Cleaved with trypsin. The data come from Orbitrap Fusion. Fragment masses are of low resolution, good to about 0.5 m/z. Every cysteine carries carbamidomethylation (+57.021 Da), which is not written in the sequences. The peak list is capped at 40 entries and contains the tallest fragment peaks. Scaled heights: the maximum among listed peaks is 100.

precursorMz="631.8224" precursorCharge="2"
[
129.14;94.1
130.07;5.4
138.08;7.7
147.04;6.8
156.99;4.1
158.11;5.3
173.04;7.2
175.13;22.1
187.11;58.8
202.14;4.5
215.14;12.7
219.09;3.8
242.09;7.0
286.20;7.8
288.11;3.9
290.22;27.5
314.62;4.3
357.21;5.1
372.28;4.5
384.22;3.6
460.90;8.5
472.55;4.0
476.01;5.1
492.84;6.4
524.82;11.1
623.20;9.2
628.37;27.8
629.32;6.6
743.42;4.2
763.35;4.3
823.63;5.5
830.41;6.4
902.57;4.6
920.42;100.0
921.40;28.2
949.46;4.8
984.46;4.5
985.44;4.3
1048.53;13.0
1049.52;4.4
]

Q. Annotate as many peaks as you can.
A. 158.11 y1-NH3, 175.13 y1, 187.11 a2, 215.14 b2, 290.22 y2, 460.90 y8++, 524.82 y9++, 830.41 a8, 920.42 y8, 921.40 y8 isotope, 1048.53 y9, 1049.52 y9 isotope

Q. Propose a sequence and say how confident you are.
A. TLKPAEFADDR [0.99]

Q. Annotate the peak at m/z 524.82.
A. The identity of the m/z 524.82 peak is y9++: the last 9 residues (KPAEFADDR), charge 2+.

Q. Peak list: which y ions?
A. y1, y2, y8 and y9.

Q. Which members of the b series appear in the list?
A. b2.